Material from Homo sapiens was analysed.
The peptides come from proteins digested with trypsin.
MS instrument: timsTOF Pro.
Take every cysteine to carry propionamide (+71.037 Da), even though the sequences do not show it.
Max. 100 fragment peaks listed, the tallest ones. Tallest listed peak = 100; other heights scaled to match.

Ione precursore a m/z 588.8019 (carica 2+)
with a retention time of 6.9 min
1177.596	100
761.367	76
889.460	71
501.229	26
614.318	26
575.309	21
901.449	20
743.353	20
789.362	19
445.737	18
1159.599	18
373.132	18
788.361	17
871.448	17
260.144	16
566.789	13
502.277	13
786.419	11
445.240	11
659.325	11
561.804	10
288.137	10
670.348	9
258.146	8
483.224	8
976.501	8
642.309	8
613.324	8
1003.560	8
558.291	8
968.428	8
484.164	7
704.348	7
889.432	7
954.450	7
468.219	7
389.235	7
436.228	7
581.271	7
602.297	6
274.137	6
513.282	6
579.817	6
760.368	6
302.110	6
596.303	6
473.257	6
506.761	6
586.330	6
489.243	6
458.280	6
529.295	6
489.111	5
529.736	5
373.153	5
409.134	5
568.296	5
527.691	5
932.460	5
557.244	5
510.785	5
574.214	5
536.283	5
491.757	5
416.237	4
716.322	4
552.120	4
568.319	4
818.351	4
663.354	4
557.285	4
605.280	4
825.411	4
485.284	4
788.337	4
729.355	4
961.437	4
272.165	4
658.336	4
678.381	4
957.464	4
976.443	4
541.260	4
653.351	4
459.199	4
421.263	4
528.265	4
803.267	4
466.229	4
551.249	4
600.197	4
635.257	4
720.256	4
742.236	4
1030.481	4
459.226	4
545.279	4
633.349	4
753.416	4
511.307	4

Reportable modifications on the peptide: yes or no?
No modification to report.

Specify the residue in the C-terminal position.
Lysine, written K.

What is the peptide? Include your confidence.
CLKGEGEIEK
Chance of being right: 99%
Competing matches: none

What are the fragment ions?
258.146 y2-H2O; 260.144 a2; 288.137 b2; 389.235 y3; 416.237 b3; 436.228 y8-H2O^2+; 445.240 y8^2+; 473.257 b4; 557.285 y5-H2O; 575.309 y5; 602.297 b5; 659.325 b6; 704.348 y6; 743.353 y7-H2O; 760.368 a7; 761.367 y7; 788.361 b7; 871.448 y8-H2O; 889.460 y8; 901.449 b8; 1030.481 b9

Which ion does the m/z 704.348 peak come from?
m/z 704.348 is due to y6, that is, the last 6 residues (EGEIEK), charge 1+.

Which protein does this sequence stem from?
Early endosome antigen 1 (EEA1, Q15075), residues 1299 to 1308.